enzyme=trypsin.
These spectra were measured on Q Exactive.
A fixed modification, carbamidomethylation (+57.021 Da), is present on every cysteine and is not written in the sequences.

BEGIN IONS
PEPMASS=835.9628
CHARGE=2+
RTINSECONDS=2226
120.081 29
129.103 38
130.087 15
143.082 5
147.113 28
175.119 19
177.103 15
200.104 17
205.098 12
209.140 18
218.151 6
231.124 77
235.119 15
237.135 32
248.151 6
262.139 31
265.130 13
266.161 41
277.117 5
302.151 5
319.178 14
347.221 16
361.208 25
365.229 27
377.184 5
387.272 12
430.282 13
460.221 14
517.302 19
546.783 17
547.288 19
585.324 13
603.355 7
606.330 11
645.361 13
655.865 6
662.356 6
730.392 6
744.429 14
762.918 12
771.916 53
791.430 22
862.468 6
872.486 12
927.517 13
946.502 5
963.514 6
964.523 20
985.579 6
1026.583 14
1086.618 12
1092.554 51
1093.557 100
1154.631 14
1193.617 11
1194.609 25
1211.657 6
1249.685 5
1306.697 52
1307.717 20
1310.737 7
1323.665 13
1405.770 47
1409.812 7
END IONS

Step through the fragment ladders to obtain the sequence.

Neutral mass 1669.911 Da (precursor m/z 835.9628, 2+).

y series, read from the C-terminus, beginning at water plus a proton (19.018):
y1 147.113: +128.095 = K
y2 262.139: +115.026 = D
y3 361.208: +99.069 = V
y(n) 517.302: +156.094 = possibly R, or G + V (order not shown)
y(n) 645.361: +128.059 = Q
y(n) 744.429: +99.068 = V
y(n) 872.486: +128.057 = Q
y(n) 985.579: +113.093 = L/I
y(n) 1086.618: +101.039 = T
y(n) 1249.685: +163.067 = Y
y(n) 1306.697: +57.012 = G
y(n) 1405.770: +99.073 = V
Taking the last y ion from MH+ leaves 265.15 = possibly H + K (order not shown)

For the b series, read from the N-terminus and start from a proton (1.007):
b2 266.161: +265.154 = possibly H + K (order not shown)
b3 365.229: +99.068 = V
b5 585.324: +220.095 = possibly G + Y (order not shown)
b(n) 927.517: +342.193 = possibly R + W (order not shown)
b(n) 1026.583: +99.066 = V
b(n) 1154.631: +128.048 = Q
b(n) 1211.657: +57.026 = G
b(n) 1310.737: +99.080 = V
b(n) 1409.812: +99.075 = V
Remainder from the last b ion to MH+ minus water: 243.10 = possibly D + Q, or E + N, or G + W (order not shown)

These singly charged ions give only part of the sequence: [265.154 Da]VGYTLQVQGVVDK. Mass does not tell L from I, so L stands for either.

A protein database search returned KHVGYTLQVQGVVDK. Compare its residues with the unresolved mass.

- KH: calculated 265.154, observed 265.154
The whole peptide comes to 1669.915 Da, against 1669.911 measured.

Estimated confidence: high
Peak identities:
ion	m/z
y1-H2O	129.103
y1-NH3	130.087
y1	147.113
internal HV-CO	209.140
internal HV	237.135
b2-H2O	248.151
y2	262.139
b2	266.161
b3-H2O	347.221
y3	361.208
b3	365.229
y5	517.302
b5	585.324
b11²⁺	606.330
y6	645.361
b12²⁺	655.865
y7	744.429
b14²⁺	762.918
y14²⁺	771.916
y8	872.486
b8	927.517
y9	985.579
b9	1026.583
y10	1086.618
b10	1154.631
b11-NH3	1194.609
b11	1211.657
y11	1249.685
y12	1306.697
b12	1310.737
y13	1405.770
b13	1409.812
Another precursor seems to contribute: AAGFETETASTGASGLAK (2+, m/z 834.91): b2 143.082, b3 200.104, y2 218.151, y9 791.430, y10 862.468, y11 963.514, y12 1092.554